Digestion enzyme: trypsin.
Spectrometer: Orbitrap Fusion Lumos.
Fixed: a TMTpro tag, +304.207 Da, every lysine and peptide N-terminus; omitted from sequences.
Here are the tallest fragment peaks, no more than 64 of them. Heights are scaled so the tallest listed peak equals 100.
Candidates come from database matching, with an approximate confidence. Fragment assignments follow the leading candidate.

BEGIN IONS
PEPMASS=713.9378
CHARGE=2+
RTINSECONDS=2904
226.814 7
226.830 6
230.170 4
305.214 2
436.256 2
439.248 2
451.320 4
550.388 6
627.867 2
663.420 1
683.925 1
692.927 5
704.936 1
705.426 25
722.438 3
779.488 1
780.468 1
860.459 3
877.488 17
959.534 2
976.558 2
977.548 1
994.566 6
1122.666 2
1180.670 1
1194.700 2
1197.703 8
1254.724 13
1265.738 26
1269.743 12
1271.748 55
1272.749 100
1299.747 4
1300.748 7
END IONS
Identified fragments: y1+ +K 451.320 | y2+ +V 550.388 | y4+ +GD 722.438 | b1+ +M 436.256 | b5+ 877.488 | b5++ 439.248 | b6+ +V 976.558 | b5-NH3+ 860.459 | b6-NH3+ 959.534 | p-H2O++ 704.936 | cleaved tag 305.214
Top candidate: MLRGDVK
Estimated confidence: highly likely
Modifications: only the fixed ones
Formula: C50[13C]14H113N13[15N]4O16S
Error: -0.9 ppm
Intensity explained: 13%
Bonds covered: 4 of 6
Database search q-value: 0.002
Order taken from the database: L2-R3, G4-D5